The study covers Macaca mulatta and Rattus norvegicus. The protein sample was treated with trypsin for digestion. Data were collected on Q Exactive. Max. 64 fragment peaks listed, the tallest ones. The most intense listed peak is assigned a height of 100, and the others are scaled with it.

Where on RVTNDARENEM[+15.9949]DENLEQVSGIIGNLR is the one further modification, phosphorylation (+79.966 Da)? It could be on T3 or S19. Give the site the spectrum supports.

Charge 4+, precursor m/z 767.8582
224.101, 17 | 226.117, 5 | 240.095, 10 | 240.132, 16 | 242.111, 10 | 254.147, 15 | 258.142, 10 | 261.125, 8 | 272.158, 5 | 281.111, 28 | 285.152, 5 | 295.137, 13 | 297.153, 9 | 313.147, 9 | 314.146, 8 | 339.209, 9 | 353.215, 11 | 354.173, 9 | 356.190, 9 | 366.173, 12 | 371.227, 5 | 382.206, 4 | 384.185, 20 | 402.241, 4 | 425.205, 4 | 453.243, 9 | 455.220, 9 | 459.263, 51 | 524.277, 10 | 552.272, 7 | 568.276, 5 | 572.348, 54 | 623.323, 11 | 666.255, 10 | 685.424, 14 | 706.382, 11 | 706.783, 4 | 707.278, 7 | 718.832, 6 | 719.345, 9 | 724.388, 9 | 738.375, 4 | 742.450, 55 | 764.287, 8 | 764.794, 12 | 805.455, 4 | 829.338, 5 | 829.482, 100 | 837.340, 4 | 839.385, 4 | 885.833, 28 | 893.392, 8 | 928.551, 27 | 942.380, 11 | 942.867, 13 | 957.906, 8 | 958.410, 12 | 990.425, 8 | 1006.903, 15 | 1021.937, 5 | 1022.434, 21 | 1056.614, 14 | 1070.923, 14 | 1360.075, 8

Judged by y(8) at 829.482, b(14)++ at 885.833 and y(9) at 928.551, the fit is to T3 and not to S19. The modification is on T3: RVT[+79.9663]NDARENEM[+15.9949]DENLEQVSGIIGNLR.

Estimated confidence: 99%
Peak annotations: 829.482 y(8) | 742.450 y(7) | 572.348 y(5) | 459.263 y(4) | 885.833 b(14)++ | 928.551 y(9) | 1022.434 b(8) | 240.132 int SGI-H2O | 1006.903 b(16)++ | 685.424 y(6) | 1056.614 y(10) | 1070.923 b(17)++ | 764.794 b(12)++ 13C | 958.410 b(16)-H3PO4++ 13C | 942.380 b(15)++ | 258.142 int SGI | 666.255 b(5) | 339.209 b(3)-H3PO4 | 957.906 b(16)-H3PO4++ | 893.392 b(7) | 764.287 b(12)++ | 371.227 int SGII | 568.276 b(5)-H3PO4 | 1021.937 b(17)-H3PO4++ | 285.152 int IGN | 402.241 y(3) | 706.783 b(11)++